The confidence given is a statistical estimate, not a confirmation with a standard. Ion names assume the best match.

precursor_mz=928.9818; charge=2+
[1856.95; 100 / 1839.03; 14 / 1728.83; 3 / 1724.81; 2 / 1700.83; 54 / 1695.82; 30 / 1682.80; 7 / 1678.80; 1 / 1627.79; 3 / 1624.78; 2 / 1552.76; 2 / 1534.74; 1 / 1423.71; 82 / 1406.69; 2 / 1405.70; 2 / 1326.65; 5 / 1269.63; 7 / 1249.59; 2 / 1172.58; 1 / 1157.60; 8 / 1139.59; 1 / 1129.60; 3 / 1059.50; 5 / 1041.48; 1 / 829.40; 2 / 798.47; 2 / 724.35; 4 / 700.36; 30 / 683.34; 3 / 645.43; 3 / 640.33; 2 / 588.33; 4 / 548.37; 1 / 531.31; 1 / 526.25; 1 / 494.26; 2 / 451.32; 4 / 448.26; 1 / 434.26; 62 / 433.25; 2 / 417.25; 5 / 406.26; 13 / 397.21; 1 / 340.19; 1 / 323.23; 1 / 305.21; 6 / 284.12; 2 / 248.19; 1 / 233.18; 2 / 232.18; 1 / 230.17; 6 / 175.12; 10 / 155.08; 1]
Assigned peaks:
175.12  y1
417.25  y3
700.36  y6
829.40  y7
1059.50  y9
1172.58  y10
1269.63  y11
1326.65  y12
1423.71  y13
434.26  b1
531.31  b2
588.33  b3
798.47  b5
1157.60  b8
683.34  y6-NH3
1041.48  y9-H2O
1405.70  y13-H2O
1406.69  y13-NH3
1139.59  b8-H2O
406.26  a1
1129.60  a8
1856.95  p
155.08  int(PG)
284.12  int(EPG)
340.19  int(PLE)
397.21  int(GPLE)
494.26  int(PGPLE)
526.25  int(PGELE)
305.21  tag ion
Assignment: [TMTpro]-EPGPLETEPGELER (99%)
Mods: a TMTpro tag on the N-terminus
Precursor mass error: +0.1 ppm
Backbone bonds with an ion: 9 of 13
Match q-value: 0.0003
Taxon: Python bivittatus

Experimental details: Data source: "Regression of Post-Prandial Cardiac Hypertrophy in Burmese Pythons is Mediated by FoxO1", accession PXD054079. The sample was taken from Python bivittatus. Recorded for this sample: material: heart ventricle tissue; mixed: pooled feeding timepoints (TMT multiplex). Proteolytic enzyme: trypsin. The instrument was Q Exactive HF-X. Processing: isotope clusters collapsed and converted to charge 1; other peaks left as measured.